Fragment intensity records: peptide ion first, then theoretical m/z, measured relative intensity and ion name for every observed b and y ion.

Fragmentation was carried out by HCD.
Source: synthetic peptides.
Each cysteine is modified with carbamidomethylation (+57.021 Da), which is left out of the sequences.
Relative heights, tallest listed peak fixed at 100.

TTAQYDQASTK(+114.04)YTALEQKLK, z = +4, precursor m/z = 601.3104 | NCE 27
x=147.113 y=15 "y(1)"
x=203.103 y=61 "b(2)"
x=260.197 y=5 "y(2)"
x=379.742 y=9 "y(6)^2+"
x=388.292 y=6 "y(3)"
x=402.198 y=16 "b(4)"
x=465.785 y=5 "y(8)^2+"
x=508.619 y=9 "y(12)^3+"
x=516.350 y=8 "y(4)"
x=547.316 y=7 "y(9)^2+"
x=613.327 y=6 "y(15)^3+"
x=645.393 y=26 "y(5)"
x=667.681 y=23 "y(16)^3+"
x=680.289 y=9 "b(6)"
x=710.367 y=13 "y(17)^3+"
x=718.909 y=18 "y(11)^2+"
x=734.046 y=50 "y(18)^3+"
x=758.477 y=15 "y(6)"
x=762.425 y=81 "y(12)^2+"
x=767.729 y=10 "y(19)^3+"
x=797.944 y=52 "y(13)^2+"
x=808.347 y=11 "b(7)"
x=829.514 y=15 "y(7)"
x=861.973 y=24 "y(14)^2+"
x=919.486 y=47 "y(15)^2+"
x=930.562 y=13 "y(8)"
x=1001.018 y=100 "y(16)^2+"
x=1093.625 y=11 "y(9)"

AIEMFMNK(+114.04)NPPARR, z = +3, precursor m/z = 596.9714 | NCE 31
x=175.119 y=5 "y(1)"
x=185.128 y=14 "b(2)"
x=298.685 y=2 "y(5)^2+"
x=314.171 y=5 "b(3)"
x=445.212 y=1 "b(4)"
x=476.775 y=2 "y(7)^2+"
x=533.797 y=5 "y(8)^2+"
x=599.317 y=14 "y(9)^2+"
x=672.851 y=29 "y(10)^2+"
x=738.372 y=39 "y(11)^2+"
x=802.893 y=100 "y(12)^2+"
x=859.435 y=3 "y(13)^2+"

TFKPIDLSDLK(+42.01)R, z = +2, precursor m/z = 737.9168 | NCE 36
x=175.119 y=7 "y(1)"
x=249.123 y=3 "b(2)"
x=345.224 y=1 "y(2)"
x=458.309 y=18 "y(3)"
x=549.811 y=3 "y(9)^2+"
x=573.336 y=2 "y(4)"
x=613.859 y=5 "y(10)^2+"
x=660.367 y=7 "y(5)"
x=773.452 y=25 "y(6)"
x=888.479 y=18 "y(7)"
x=1001.563 y=9 "y(8)"
x=1098.615 y=100 "y(9)"
x=1226.710 y=3 "y(10)"

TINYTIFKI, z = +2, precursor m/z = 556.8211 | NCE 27
x=132.102 y=3 "y(1)"
x=215.139 y=35 "b(2)"
x=260.197 y=15 "y(2)"
x=329.182 y=11 "b(3)"
x=407.265 y=13 "y(3)"
x=492.245 y=7 "b(4)"
x=520.349 y=6 "y(4)"
x=593.293 y=2 "b(5)"
x=621.397 y=16 "y(5)"
x=784.460 y=13 "y(6)"
x=853.445 y=1 "b(7)"
x=898.503 y=100 "y(7)"
x=1011.587 y=3 "y(8)"

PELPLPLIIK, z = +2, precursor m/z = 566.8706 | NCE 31
x=147.113 y=7 "y(1)"
x=227.103 y=100 "b(2)"
x=260.197 y=6 "y(2)"
x=340.187 y=39 "b(3)"
x=373.281 y=3 "y(3)"
x=397.281 y=7 "y(7)^2+"
x=437.239 y=2 "b(4)"
x=453.823 y=3 "y(8)^2+"
x=550.324 y=4 "b(5)"
x=583.418 y=21 "y(5)"
x=696.502 y=4 "y(6)"
x=760.460 y=4 "b(7)"
x=793.555 y=84 "y(7)"
x=873.544 y=3 "b(8)"
x=906.639 y=28 "y(8)"
x=1035.681 y=9 "y(9)"

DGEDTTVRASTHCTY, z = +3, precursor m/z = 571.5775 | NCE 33
x=173.056 y=91 "b(2)"
x=182.081 y=53 "y(1)"
x=283.129 y=35 "y(2)"
x=302.098 y=38 "b(3)"
x=417.125 y=7 "b(4)"
x=443.159 y=43 "y(3)"
x=498.222 y=13 "y(8)^2+"
x=547.756 y=29 "y(9)^2+"
x=580.218 y=16 "y(4)"
x=598.280 y=58 "y(10)^2+"
x=635.787 y=3 "b(12)^2+"
x=648.804 y=57 "y(11)^2+"
x=681.266 y=4 "y(5)"
x=706.317 y=100 "y(12)^2+"
x=768.298 y=4 "y(6)"
x=770.838 y=30 "y(13)^2+"
x=799.349 y=14 "y(14)^2+"
x=839.335 y=5 "y(7)"
x=995.436 y=5 "y(8)"
x=1094.505 y=3 "y(9)"
x=1133.507 y=2 "b(11)"
x=1195.552 y=2 "y(10)"

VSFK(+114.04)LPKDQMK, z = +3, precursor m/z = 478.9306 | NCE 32
x=147.113 y=14 "y(1)"
x=187.108 y=12 "b(2)"
x=278.153 y=7 "y(2)"
x=373.697 y=5 "y(6)^2+"
x=406.212 y=7 "y(3)"
x=430.239 y=1 "y(7)^2+"
x=521.239 y=11 "y(4)"
x=551.308 y=26 "y(8)^2+"
x=624.842 y=27 "y(9)^2+"
x=649.334 y=7 "y(5)"
x=668.358 y=50 "y(10)^2+"
x=746.387 y=100 "y(6)"
x=859.471 y=43 "y(7)"
x=1101.609 y=7 "y(8)"

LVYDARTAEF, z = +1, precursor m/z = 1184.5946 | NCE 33
x=213.160 y=8 "b(2)"
x=295.129 y=1 "y(2)"
x=376.223 y=1 "b(3)"
x=491.250 y=5 "b(4)"
x=562.287 y=2 "b(5)"
x=623.315 y=4 "y(5)"
x=694.352 y=100 "y(6)"
x=718.388 y=10 "b(6)"
x=809.379 y=3 "y(7)"
x=819.436 y=2 "b(7)"
x=890.473 y=2 "b(8)"
x=1019.516 y=12 "b(9)"

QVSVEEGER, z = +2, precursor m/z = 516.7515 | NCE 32
x=175.119 y=11 "y(1)"
x=228.134 y=11 "b(2)"
x=315.166 y=2 "b(3)"
x=359.672 y=2 "y(6)^2+"
x=361.183 y=22 "y(3)"
x=403.188 y=3 "y(7)^2+"
x=490.226 y=30 "y(4)"
x=619.268 y=66 "y(5)"
x=718.337 y=16 "y(6)"
x=805.369 y=100 "y(7)"
x=904.437 y=6 "y(8)"

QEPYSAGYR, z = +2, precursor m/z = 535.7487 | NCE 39
x=175.119 y=16 "y(1)"
x=258.108 y=7 "b(2)"
x=338.182 y=2 "y(2)"
x=395.204 y=11 "y(3)"
x=407.198 y=4 "y(7)^2+"
x=466.241 y=17 "y(4)"
x=553.273 y=59 "y(5)"
x=716.336 y=40 "y(6)"
x=813.389 y=100 "y(7)"
x=942.432 y=2 "y(8)"